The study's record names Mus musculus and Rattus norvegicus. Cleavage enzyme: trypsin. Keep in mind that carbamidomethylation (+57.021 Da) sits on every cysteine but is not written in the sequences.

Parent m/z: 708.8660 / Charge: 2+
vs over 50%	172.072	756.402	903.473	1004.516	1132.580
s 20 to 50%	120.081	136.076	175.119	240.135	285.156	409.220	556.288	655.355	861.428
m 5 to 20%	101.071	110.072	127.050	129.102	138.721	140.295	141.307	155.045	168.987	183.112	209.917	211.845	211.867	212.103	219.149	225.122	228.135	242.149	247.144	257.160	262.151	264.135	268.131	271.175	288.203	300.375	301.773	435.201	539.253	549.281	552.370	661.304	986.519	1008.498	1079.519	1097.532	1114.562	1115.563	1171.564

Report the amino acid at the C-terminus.
Arginine, written R.

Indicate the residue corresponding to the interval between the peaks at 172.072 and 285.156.
Observed difference: 113.084. Matching residue: leucine or isoleucine (L/I). Residue mass: 113.084.

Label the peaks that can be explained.
175.119 [y1+ +R]; 262.151 [y2+ +S]; 409.220 [y3+ +F]; 556.288 [y4+ +F]; 655.355 [y5+ +V]; 756.402 [y6+ +T]; 903.473 [y7+ +F]; 1004.516 [y8+ +T]; 1132.580 [y9+ +Q]; 172.072 [b2+ +GN]; 285.156 [b3+ +I]; 1114.562 [y9-H2O+]; 155.045 [b2-NH3+]; 268.131 [b3-NH3+]; 257.160 [a3+]; 219.149 [int(VF-CO)]; 228.135 [int(NI)]; 242.149 [int(IQ)]; 247.144 [int(VF)]; 101.071 [immonium Q]; 120.081 [immonium F]; 1115.563 [y9-H2O+ M+1]

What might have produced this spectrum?
GNIQTFTVFFSR, 0.99

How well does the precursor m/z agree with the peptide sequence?
The calculated m/z is 708.8672, so the error is -1.6 ppm.

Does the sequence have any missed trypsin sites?
No, none.